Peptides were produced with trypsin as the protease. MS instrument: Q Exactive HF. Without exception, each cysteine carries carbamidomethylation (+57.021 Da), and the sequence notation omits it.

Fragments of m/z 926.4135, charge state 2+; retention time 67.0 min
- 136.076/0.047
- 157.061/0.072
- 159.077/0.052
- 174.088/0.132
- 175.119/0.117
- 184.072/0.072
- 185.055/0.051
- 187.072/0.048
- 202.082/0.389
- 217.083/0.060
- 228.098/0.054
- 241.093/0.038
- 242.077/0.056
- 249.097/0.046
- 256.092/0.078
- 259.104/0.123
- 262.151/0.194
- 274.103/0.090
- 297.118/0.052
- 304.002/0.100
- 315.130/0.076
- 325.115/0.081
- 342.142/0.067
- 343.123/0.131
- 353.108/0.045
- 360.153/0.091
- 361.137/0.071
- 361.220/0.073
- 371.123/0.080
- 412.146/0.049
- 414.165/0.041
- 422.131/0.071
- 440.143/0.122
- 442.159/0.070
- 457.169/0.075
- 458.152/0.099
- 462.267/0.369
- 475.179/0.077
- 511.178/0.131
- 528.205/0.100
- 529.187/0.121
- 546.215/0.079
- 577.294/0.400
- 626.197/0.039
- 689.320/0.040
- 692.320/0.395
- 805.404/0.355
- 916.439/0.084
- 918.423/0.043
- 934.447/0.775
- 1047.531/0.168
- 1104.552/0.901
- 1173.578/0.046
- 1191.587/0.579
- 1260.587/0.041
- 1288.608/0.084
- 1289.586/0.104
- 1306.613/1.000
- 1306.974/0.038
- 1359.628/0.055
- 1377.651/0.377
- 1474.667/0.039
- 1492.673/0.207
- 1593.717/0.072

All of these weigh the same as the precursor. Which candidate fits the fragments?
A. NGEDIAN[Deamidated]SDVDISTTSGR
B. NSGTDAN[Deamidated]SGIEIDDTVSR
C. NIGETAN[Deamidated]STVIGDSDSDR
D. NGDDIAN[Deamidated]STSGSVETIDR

Choice B (NSGTDAN[Deamidated]SGIEIDDTVSR).

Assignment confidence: 99%
What each peak is:
159.077 internal-GT
174.088 a2
175.119 y1
184.072 b2-H2O
185.055 b2-NH3
187.072 internal-DA
202.082 b2
217.083 internal-TD
241.093 b3-H2O
242.077 b3-NH3
256.092 internal-GTD-H2O
259.104 b3
262.151 y2
274.103 internal-GTD
342.142 b4-H2O
343.123 b4-NH3
360.153 b4
361.137 internal-SGTD
361.220 y3
457.169 b5-H2O
458.152 b5-NH3
462.267 y4
475.179 b5
528.205 b6-H2O
529.187 b6-NH3
546.215 b6
577.294 y5
692.320 y6
805.404 y7
916.439 y8-H2O
934.447 y8
1047.531 y9
1104.552 y10
1173.578 y11-H2O
1191.587 y11
1288.608 y12-H2O
1289.586 y12-NH3
1306.613 y12
1359.628 y13-H2O
1377.651 y13
1474.667 y14-H2O
1492.673 y14
1593.717 y15